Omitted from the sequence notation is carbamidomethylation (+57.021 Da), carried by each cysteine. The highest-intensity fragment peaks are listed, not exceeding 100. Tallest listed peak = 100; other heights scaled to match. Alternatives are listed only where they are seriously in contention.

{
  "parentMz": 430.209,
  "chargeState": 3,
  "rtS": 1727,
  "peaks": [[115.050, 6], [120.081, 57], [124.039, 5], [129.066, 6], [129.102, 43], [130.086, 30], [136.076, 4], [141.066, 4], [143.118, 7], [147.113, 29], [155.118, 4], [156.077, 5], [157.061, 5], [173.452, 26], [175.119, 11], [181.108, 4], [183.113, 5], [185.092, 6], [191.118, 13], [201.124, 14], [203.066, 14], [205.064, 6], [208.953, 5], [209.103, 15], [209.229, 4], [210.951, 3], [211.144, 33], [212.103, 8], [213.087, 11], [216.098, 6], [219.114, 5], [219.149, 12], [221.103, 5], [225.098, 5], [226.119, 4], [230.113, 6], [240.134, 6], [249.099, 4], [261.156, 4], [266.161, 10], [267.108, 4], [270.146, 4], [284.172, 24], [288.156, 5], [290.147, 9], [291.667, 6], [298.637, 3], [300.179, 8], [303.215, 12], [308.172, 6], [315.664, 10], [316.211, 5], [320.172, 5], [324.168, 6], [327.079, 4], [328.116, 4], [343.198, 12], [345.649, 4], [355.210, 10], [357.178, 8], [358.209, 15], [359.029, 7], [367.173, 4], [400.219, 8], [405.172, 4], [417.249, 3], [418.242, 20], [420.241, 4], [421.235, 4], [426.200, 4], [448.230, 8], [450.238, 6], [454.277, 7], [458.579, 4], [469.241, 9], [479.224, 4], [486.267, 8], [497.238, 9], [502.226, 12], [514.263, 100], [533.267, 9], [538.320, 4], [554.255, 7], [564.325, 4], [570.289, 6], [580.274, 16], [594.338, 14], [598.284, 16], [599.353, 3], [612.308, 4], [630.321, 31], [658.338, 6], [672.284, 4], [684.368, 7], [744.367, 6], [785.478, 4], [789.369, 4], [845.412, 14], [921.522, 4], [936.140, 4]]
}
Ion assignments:
- y1 +K, 147.113
- y2 +R, 303.215
- y3 +D, 418.242
- y4 +D, 533.267
- y5 +P, 630.321
- y5^2, 315.664
- y6 +N, 744.367
- y7 +T, 845.412
- b2 +SD, 203.066
- y1-H2O, 129.102
- y1-NH3, 130.086
- y5-H2O, 612.308
- b4-H2O, 426.200
- a3, 288.156
Match: SDLQTNPDDRK [0.99]
PTMs: none | Bond coverage: 8 of 10 | From protein: Autotransporter beta-domain protein (HMPREF0397_1283, D5RDJ8) | Position in protein: 1681-1691 | Stretches of unproven order: S1-D2, L3-Q4

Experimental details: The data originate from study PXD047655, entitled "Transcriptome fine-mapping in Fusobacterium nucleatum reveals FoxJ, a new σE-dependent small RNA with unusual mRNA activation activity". organism=Fusobacterium nucleatum subsp. nucleatum ATCC 23726. The sample: strain: ATCC 23726; material: cells; genome: NZ_CP028109.1. Digestion was done with trypsin. The spectra come from Orbitrap Fusion, and fragmentation was by HCD.